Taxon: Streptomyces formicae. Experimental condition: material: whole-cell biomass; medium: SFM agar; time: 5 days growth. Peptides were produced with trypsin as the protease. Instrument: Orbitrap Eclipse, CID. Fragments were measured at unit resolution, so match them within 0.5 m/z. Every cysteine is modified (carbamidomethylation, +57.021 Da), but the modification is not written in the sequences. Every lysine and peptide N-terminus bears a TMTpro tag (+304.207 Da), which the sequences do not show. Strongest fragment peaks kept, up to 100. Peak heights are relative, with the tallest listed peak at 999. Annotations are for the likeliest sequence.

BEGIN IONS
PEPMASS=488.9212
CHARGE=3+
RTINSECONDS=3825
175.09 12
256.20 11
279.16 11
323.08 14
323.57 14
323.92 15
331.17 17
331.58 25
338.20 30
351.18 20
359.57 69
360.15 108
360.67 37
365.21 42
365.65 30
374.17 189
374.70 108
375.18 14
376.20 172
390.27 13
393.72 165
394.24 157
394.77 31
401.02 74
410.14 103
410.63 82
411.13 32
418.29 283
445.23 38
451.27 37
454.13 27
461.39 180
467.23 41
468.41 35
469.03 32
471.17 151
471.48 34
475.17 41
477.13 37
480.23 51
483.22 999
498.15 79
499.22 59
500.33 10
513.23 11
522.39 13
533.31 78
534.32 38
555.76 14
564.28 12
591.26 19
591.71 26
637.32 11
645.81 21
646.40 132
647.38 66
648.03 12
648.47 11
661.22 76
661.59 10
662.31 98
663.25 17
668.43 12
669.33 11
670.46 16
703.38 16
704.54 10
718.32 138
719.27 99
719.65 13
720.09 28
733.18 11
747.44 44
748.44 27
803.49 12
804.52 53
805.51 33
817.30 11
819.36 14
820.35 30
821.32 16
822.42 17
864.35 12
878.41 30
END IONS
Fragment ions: 338.20 -> y2; 359.57 -> y5(2+); 374.17 -> b4(2+); 376.20 -> a1; 393.72 -> b5-18(2+); 410.14 -> y6(2+); 480.23 -> y3-18; 483.22 -> parent-18(3+); 498.15 -> y3; 533.31 -> b2; 645.81 -> b8(2+); 646.40 -> b3; 647.38 -> b3 iso1; 661.22 -> y4; 718.32 -> y5; 747.44 -> b4; 748.44 -> b4 iso1; 804.52 -> b5; 805.51 -> b5 iso1
Matches:
1) VELTGYCYR [99%]
Modified residues: only the fixed ones; Chemical formula: C59[13C]7H102N14[15N]2O19S; Monoisotopic mass: 1463.7403 Da; Precursor mass error: +1.0 ppm; Matched intensity: 50%; Bonds covered: 7 of 8; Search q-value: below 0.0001; Protein: RNA polymerase sigma-70 factor (KY5_5026c, A0A291QEY7); Position in protein: 20-28; Taxon: Streptomyces formicae; Neutral mass: 1463.742 Da; Stretches of unproven order: V1-E2